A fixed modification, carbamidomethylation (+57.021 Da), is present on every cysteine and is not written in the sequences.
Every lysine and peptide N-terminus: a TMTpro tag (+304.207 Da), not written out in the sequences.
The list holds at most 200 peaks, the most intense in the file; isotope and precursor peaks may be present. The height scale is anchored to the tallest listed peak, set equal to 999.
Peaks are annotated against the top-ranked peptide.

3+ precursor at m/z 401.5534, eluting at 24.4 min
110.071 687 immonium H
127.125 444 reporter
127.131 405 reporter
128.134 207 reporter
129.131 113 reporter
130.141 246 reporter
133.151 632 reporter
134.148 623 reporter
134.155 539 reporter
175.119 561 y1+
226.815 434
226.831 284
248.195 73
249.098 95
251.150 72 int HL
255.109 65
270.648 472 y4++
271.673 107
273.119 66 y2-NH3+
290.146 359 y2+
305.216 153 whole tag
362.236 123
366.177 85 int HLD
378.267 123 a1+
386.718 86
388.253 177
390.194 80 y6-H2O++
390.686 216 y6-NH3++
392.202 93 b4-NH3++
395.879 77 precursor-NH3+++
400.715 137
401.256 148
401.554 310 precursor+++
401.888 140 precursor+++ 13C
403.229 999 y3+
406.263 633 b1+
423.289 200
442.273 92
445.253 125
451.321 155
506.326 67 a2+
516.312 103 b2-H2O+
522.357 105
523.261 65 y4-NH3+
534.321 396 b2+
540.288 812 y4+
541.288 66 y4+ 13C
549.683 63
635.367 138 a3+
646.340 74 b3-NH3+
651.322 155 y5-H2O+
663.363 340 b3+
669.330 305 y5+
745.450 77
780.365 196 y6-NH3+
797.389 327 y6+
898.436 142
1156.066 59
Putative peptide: TQEHLDR
How sure: almost certain
Calculated mass: 1201.6376 Da; Precursor neutral mass: 1201.638 Da

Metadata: Proteolytic enzyme: trypsin. Spectra were acquired on Orbitrap Fusion Lumos.